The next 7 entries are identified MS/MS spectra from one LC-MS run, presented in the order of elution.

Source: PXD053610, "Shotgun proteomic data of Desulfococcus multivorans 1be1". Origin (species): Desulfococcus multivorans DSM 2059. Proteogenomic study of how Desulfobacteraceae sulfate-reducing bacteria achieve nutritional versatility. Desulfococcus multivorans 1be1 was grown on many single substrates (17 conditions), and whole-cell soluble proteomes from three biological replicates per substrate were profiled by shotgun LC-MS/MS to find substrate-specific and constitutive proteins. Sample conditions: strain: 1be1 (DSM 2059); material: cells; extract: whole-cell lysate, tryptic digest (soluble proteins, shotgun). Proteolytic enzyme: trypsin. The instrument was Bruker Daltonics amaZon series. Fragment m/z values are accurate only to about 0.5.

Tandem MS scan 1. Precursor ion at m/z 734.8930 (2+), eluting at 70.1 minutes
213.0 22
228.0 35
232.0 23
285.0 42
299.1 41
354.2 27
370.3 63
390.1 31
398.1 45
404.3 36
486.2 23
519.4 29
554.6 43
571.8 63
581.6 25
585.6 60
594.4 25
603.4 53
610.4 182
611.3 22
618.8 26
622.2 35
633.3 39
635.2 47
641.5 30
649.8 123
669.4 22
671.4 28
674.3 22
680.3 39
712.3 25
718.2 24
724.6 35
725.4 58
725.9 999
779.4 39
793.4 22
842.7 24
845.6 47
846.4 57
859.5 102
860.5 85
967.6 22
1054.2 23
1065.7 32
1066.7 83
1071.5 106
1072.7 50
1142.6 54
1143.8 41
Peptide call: IGGVAPDILNDKEK - 99%
Explained peaks: b3 228.0 | a5 370.3 | b5 398.1 | y3 404.3 | y10++ 571.8 | b7 610.4 | b7 13C 611.3 | y5 633.3 | y12++ 649.8 | p-H2O++ 725.9 | y7 859.5 | b11 1065.7 | y9 1071.5 | y9 13C 1072.7 | y10 1142.6

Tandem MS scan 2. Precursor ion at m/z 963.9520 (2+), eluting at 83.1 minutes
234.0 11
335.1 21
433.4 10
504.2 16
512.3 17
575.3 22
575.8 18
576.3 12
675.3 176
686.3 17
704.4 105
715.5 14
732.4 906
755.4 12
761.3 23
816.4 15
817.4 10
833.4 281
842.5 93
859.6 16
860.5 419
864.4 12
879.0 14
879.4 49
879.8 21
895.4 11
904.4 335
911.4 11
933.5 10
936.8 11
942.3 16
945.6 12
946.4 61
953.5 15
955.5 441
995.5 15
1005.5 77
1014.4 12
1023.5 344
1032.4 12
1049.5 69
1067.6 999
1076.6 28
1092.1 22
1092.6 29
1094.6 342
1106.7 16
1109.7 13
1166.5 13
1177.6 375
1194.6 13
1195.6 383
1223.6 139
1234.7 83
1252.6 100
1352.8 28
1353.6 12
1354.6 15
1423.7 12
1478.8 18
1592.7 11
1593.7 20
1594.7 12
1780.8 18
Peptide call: VAGEFAEGVYATGPQDTSK - 99%
Explained peaks: y3 335.1 | b6 575.3 | y6 675.3 | b7 704.4 | y7 732.4 | b8 761.3 | y8 833.4 | b9-H2O 842.5 | b9 860.5 | y17++ 879.4 | y9 904.4 | b10-H2O 1005.5 | b10 1023.5 | y10-H2O 1049.5 | y10 1067.6 | b11-H2O 1076.6 | b11 1094.6 | b12-H2O 1177.6 | b12 1195.6 | y12 1223.6 | b13-H2O 1234.7 | b13 1252.6 | y13 1352.8 | y13 13C 1353.6

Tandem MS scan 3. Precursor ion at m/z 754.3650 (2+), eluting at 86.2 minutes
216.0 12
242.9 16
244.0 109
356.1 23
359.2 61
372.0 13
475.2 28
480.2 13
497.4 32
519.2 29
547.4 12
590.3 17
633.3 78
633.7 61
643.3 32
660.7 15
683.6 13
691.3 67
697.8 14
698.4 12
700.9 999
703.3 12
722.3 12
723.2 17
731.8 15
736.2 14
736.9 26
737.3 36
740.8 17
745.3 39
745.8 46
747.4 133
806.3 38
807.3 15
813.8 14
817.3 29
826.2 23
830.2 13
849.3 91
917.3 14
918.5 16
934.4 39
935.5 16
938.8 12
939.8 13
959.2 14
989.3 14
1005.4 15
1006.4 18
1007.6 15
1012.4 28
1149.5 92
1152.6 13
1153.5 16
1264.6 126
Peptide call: IELFAQDTAC[+57.0215]DPK - 99%
Explained peaks: y3 359.2 | a4 475.2 | y4 519.2 | y11++ 633.3 | y6 691.3 | p-H2O++ 745.3 | y7 806.3 | y7 13C 807.3 | b7 817.3 | y8 934.4 | y8 13C 935.5 | b10 1149.5 | b11 1264.6

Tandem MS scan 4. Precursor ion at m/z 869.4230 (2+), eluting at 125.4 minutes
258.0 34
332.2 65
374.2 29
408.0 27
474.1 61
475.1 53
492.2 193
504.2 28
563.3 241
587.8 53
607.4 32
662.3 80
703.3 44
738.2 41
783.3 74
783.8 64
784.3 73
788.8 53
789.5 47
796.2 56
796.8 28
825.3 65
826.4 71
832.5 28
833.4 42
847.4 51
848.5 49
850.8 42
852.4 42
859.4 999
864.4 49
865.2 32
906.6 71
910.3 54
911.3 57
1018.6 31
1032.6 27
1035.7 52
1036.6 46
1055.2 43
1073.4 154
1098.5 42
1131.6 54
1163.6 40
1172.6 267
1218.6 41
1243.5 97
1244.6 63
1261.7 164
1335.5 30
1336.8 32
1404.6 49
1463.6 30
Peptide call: TATEYHEWISLMEK - 90%
Explained peaks: y5 607.4 | b6 703.3 | b7 832.5 | y7 906.6 | y8 1035.7 | b9 1131.6 | y9 1172.6 | b10 1218.6

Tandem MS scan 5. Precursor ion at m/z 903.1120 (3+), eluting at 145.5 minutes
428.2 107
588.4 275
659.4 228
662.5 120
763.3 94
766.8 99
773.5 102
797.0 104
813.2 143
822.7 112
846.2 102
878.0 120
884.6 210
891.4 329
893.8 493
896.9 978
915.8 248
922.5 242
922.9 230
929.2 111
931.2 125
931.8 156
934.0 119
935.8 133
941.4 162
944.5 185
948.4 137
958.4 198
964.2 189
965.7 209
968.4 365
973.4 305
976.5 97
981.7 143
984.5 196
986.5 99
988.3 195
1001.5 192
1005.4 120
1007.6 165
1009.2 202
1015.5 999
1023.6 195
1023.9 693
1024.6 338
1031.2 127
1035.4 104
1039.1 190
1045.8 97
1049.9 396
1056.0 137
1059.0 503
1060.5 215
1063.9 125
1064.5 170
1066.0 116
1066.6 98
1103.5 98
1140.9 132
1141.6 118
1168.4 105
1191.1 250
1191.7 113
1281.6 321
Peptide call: GIGVTYATTPMGADHTAGYAIATNILK - 90%
Explained peaks: b5 428.2 | y5 588.4 | y6 659.4 | b7 662.5 | b8 763.3 | y18++ 922.5 | b20++ 968.4 | y19++ 973.4 | y20++ 1023.9 | y21++ 1059.0 | b22++ 1060.5 | y22++ 1140.9 | b24++ 1168.4 | y23++ 1191.1 | b26++ 1281.6

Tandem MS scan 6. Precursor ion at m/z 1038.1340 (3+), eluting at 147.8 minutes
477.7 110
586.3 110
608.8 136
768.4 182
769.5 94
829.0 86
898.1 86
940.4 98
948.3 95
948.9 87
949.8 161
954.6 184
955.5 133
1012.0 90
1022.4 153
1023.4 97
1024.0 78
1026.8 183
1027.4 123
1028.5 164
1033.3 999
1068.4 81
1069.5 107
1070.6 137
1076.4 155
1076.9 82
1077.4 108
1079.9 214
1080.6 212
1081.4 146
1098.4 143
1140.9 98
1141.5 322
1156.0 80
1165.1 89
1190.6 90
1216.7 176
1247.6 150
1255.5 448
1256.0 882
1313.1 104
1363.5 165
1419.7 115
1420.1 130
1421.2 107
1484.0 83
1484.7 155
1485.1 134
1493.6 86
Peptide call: LFETIIDEEQTHYNYFDSVNEHIQK - 99%
Explained peaks: b5-H2O 586.3 | y6 768.4 | y6 13C 769.5 | y13++ 829.0 | y15++ 948.3 | b15++ 948.9 | y8 954.6 | y8 13C 955.5 | y16++ 1012.0 | b16++ 1022.4 | y9 1069.5 | y17++ 1076.4 | b17++ 1079.9 | y18++ 1141.5 | y10 1216.7 | y20++ 1255.5 | b22++ 1363.5 | b23++ 1420.1 | b24++ 1484.0 | y12 1493.6

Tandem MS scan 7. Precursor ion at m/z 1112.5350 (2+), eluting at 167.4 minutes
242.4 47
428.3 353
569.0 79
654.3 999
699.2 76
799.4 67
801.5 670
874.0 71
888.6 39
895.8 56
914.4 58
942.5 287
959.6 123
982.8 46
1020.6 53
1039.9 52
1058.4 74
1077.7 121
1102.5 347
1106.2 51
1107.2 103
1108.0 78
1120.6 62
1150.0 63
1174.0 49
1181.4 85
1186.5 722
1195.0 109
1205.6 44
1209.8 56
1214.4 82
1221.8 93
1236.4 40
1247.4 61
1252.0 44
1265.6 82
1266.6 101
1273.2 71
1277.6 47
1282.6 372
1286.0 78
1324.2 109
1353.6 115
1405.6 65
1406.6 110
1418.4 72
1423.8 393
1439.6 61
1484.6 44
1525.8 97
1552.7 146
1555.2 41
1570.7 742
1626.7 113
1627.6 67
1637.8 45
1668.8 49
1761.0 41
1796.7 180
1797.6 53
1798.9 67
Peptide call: IIELETGWYC[+57.0215]SAFPEPALK - 90%
Explained peaks: y4 428.3 | y6 654.3 | y7 801.5 | a8 914.4 | b8 942.5 | y9 959.6 | y10-NH3 1102.5 | b10 1265.6 | y11 1282.6 | b12-H2O 1405.6 | b12-NH3 1406.6 | b12 1423.8 | y13 1525.8 | b13-H2O 1552.7 | b13 1570.7 | y14 1626.7 | y14 13C 1627.6 | b15 1796.7 | b15 13C 1797.6